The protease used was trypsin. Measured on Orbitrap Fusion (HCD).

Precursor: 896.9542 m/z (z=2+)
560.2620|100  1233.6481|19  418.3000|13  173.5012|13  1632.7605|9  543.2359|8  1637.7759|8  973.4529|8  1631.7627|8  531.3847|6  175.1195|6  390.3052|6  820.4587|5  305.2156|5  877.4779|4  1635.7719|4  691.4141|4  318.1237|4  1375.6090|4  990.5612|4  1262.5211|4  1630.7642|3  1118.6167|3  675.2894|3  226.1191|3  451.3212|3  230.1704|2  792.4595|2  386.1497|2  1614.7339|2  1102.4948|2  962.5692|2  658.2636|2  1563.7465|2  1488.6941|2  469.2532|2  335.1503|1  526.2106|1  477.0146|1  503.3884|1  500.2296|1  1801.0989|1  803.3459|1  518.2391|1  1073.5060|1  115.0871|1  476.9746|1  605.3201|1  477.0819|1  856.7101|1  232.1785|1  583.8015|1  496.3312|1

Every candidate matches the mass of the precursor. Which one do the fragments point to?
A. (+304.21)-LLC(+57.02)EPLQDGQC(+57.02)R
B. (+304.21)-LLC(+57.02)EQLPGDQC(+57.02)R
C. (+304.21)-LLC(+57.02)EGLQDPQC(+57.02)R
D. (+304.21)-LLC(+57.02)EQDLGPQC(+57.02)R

Select C ((+304.21)-LLC(+57.02)EGLQDPQC(+57.02)R).

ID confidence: 99%
What each peak is: y1 (175.1195), internal-PQ (226.1191), whole tag (305.2156), y2-NH3 (318.1237), y2 (335.1503), internal-PQC(+57.02) (386.1497), a1 (390.3052), b1 (418.3000), a2 (503.3884), b2 (531.3847), y4-NH3 (543.2359), y4 (560.2620), y5-NH3 (658.2636), y5 (675.2894), b3 (691.4141), a4 (792.4595), y6 (803.3459), b4 (820.4587), b5 (877.4779), a6 (962.5692), y8 (973.4529), b6 (990.5612), y9 (1102.4948), b7 (1118.6167), b8 (1233.6481), y10 (1262.5211), y11 (1375.6090)